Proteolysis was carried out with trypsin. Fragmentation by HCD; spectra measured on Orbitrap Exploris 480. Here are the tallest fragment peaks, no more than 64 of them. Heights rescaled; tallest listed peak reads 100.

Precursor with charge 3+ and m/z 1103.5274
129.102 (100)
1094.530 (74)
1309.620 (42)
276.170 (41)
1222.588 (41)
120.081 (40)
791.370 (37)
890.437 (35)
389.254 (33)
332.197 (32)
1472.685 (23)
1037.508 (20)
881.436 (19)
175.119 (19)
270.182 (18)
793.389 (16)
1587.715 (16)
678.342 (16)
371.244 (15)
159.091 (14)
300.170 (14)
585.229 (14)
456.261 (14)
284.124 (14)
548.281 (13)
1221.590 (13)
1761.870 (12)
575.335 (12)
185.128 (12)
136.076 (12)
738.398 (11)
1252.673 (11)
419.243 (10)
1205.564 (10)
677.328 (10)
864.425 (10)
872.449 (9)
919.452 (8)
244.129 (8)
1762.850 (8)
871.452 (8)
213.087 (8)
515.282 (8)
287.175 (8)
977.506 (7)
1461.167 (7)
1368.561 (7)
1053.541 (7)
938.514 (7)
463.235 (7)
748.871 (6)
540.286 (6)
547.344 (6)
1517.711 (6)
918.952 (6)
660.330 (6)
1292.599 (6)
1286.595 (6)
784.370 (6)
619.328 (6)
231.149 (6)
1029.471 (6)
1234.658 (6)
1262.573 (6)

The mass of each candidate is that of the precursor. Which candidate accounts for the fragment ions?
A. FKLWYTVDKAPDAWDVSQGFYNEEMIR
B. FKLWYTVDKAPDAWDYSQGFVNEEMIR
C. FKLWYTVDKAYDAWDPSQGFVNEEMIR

B, i.e. FKLWYTVDKAPDAWDYSQGFVNEEMIR.

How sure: almost certain, 99%
Assigned peaks: 120.081 immonium F, 136.076 immonium Y, 159.091 immonium W, 175.119 y1, 213.087 int PD, 244.129 int DK, 276.170 b2, 284.124 int APD, 300.170 int LW, 371.244 b3-H2O, 389.254 b3, 419.243 y3, 463.235 int LWY, 548.281 y4, 575.335 b4, 585.229 int PDAWD, 677.328 y5, 738.398 b5, 791.370 y6, 890.437 y7, 918.952 b15^2+, 919.452 b15^2+ iso1, 938.514 b7, 1037.508 y8, 1053.541 b8, 1094.530 y9, 1205.564 y10-NH3, 1222.588 y10, 1234.658 b10-H2O, 1252.673 b10, 1292.599 y11-NH3, 1309.620 y11, 1472.685 y12, 1587.715 y13